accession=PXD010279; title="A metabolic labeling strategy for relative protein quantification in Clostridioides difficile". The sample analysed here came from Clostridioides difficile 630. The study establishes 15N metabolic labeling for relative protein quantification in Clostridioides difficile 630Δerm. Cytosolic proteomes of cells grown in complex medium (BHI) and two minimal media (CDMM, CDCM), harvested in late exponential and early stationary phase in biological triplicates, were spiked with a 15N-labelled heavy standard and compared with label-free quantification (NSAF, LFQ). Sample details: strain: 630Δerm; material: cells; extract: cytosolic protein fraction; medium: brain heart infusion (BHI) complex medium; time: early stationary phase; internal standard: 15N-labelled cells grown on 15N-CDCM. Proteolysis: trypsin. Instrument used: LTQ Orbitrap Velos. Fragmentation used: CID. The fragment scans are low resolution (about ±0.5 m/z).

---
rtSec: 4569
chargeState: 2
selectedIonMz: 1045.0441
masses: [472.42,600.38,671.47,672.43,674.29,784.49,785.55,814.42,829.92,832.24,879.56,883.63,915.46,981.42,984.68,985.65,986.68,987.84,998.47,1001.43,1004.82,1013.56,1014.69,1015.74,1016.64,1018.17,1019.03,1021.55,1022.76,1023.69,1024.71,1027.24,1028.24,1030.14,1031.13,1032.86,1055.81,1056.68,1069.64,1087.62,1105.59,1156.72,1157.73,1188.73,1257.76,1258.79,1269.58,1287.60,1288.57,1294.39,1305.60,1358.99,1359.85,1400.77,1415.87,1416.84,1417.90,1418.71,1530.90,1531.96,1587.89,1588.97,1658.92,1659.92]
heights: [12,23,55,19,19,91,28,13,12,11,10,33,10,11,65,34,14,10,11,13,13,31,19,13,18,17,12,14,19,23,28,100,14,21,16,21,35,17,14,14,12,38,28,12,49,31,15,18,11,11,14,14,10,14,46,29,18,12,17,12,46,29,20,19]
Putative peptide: TN[Deamidated]DVAGDGTTTATVLAQAIIR
How sure: 95%
Alternative assignments: none close
PTMs: deamidation on N2; Error: +1.8 ppm; Share of listed intensity explained: 62%; Bonds covered: 14 of 20; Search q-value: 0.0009; Protein match: Chaperonin GroEL (groEL, Q18CT5); Residues: 80-100; Observed mass: 2088.074 Da; Residues the ladder does not order: T1-D3, G8-T9, A18-R21
Fragment matches: y4 472.42; y5 +Q 600.38; y6 +A 671.47; y7 +L 784.49; y8 +V 883.63; y9 +T 984.68; y10 +A 1055.81; y11 +T 1156.72; y12 +T 1257.76; y14 +GT 1415.87; y15 +D 1530.90; y16 +G 1587.89; y17 +A 1658.92; y17++ 829.92; y18++ +V 879.56; b7 674.29; b9 +GT 832.24; b12 +TTA 1105.59; b14 +TV 1305.60; b9-H2O 814.42; b10-H2O 915.46; b14-H2O 1287.60; b15-H2O 1400.77; y6 13C 672.43; y7 13C 785.55; y9 13C 985.65; y10 13C 1056.68; y11 13C 1157.73; y12 13C 1258.79; y14 13C 1416.84; y15 13C 1531.96; y16 13C 1588.97; y17 13C 1659.92